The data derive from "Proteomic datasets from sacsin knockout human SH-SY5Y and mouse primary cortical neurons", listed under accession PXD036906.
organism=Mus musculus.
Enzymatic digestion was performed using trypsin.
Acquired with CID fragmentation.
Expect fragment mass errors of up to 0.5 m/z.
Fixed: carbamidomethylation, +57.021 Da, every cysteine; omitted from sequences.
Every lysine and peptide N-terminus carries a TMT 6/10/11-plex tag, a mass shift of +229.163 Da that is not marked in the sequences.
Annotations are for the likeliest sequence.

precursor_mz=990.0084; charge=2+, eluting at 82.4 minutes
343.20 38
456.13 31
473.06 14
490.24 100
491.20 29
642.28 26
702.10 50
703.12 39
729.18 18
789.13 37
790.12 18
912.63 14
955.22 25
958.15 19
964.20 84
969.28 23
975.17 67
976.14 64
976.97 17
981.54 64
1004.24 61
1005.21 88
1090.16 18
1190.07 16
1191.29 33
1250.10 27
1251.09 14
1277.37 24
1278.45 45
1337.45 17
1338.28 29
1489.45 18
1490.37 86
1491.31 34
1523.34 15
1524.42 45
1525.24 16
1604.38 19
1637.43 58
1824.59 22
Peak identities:
  490.24 y2 +NK
  702.10 y4 +PD
  789.13 y5 +S
  975.17 y6 +W
  1090.16 y7 +D
  1250.10 y8 +C
  1337.45 y9 +S
  1523.34 y10 +W
  343.20 b1 +I
  456.13 b2 +I
  642.28 b3 +W
  729.18 b4 +S
  1004.24 b6 +CD
  1277.37 b8 +WS
  1489.45 b10 +PD
  473.06 y2-NH3
  958.15 y6-NH3
  491.20 y2 M+1
  790.12 y5 M+1
  1251.09 y8 M+1
ID: IIWSCDWSPDNK
Probability correct: 99%
Modifications: only the fixed ones
Molecular formula: C84[13C]8H137N19[15N]2O25S
Mass error: -0.1 ppm
Share of listed intensity explained: 44%
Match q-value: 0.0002
Organism: Mus musculus
Order not shown by the fragments: P9-D10, N11-K12